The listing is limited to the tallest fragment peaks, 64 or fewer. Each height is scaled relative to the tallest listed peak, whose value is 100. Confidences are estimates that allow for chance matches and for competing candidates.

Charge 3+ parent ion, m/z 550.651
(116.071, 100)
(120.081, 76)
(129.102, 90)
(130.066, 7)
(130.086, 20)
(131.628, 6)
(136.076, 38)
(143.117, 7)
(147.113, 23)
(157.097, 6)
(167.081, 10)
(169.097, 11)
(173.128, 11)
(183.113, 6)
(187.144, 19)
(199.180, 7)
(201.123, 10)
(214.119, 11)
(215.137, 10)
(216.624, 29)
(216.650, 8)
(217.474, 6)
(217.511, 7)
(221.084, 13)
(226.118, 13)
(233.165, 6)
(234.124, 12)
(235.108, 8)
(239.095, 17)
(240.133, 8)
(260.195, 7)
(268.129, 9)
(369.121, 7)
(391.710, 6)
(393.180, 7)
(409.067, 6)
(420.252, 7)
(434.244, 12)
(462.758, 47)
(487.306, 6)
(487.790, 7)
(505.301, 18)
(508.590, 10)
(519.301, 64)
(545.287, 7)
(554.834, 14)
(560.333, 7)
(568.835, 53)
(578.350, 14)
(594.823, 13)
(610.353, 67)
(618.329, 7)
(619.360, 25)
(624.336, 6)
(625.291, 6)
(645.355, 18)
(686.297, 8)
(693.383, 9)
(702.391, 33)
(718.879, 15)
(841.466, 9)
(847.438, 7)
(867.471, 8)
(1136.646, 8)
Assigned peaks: y1 at 116.071 | b7^2+ at 434.244 | b8^2+ at 462.758 | b9^2+ at 519.301 | b10^2+ at 568.835 | b11-H2O^2+ at 610.353 | b11^2+ at 619.360 | b13-H2O^2+ at 702.391
Sequence: RLSLM[Oxidation]LHGLVTPSLP, 90%
Mods: oxidation on M5; Monoisotopic mass: 1648.9334 Da; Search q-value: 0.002; From protein: Enhancer of mRNA-decapping protein 4 (Edc4, Q3UJB9); Protein's organism: Mus musculus; Precursor neutral mass: 1648.931 Da

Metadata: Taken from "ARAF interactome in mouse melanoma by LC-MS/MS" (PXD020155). The biological material was derived from Mus musculus. Sample details: strain: NRAS-mutated mouse melanoma cells; material: cultured melanoma cells; medium: HAM F-12 with 10% fetal bovine serum; extract: anti-ARAF immunoprecipitation, on-bead tryptic digest. Enzyme used for proteolysis: trypsin. Note that the data were acquired on Q Exactive HF-X with HCD fragmentation.